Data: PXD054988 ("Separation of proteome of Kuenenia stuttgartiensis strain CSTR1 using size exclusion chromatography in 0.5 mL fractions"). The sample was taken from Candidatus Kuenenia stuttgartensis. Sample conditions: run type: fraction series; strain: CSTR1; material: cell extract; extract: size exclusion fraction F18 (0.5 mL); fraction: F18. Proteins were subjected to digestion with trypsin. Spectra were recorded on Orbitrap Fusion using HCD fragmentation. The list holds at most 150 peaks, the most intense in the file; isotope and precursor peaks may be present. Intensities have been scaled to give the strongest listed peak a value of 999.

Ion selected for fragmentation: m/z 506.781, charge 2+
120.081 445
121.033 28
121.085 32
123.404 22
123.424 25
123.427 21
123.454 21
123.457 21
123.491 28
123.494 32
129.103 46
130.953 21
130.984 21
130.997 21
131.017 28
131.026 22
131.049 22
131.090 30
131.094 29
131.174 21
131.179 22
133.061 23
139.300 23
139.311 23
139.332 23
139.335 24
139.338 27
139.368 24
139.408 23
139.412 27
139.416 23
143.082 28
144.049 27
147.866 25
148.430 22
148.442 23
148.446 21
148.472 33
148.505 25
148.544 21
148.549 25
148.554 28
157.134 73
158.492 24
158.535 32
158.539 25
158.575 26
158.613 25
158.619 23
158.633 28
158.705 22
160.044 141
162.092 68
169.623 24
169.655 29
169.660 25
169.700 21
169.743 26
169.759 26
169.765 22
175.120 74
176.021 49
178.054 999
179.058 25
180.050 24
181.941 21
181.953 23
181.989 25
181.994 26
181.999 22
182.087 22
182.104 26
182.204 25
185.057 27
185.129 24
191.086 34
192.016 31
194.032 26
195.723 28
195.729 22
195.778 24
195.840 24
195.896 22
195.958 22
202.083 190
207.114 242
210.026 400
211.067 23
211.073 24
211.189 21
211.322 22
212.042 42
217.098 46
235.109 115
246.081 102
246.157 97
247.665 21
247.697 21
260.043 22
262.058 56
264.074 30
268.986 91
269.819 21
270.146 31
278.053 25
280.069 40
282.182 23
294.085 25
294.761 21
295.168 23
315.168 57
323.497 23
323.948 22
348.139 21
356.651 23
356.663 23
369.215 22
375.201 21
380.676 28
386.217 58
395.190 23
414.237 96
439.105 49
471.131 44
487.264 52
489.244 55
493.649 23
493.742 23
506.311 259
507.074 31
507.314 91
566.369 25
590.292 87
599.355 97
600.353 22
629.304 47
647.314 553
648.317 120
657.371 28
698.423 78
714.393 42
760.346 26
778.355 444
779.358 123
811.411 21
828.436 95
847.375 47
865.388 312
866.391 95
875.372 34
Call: AINGGLTPGGR
Est. probability: 90%
Mods: none
Molecular formula: C42H73N15O14
Calculated monoisotopic mass: 1011.5461 Da
Share of listed intensity explained: 5%
Bond coverage: 6 of 10
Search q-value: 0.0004
Protein: NADP-dependent isopropanol dehydrogenase (adh, Q1Q2Z1)
Protein's organism: Kuenenia stuttgartiensis
Peak annotations: 157.134 [a2] | 175.120 [y1] | 185.129 [b2] | 386.217 [y4] | 487.264 [y5] | 657.371 [y7] | 714.393 [y8] | 811.411 [y9-NH3] | 828.436 [y9]
Apparently also in the isolation window: FSMGTNEAR (2+, m/z 506.73): 235.109 [b2] | 246.157 [y2] | 375.201 [y3] | 489.244 [y4] | 590.292 [y5] | 647.314 [y6] | 778.355 [y7] | 865.388 [y8]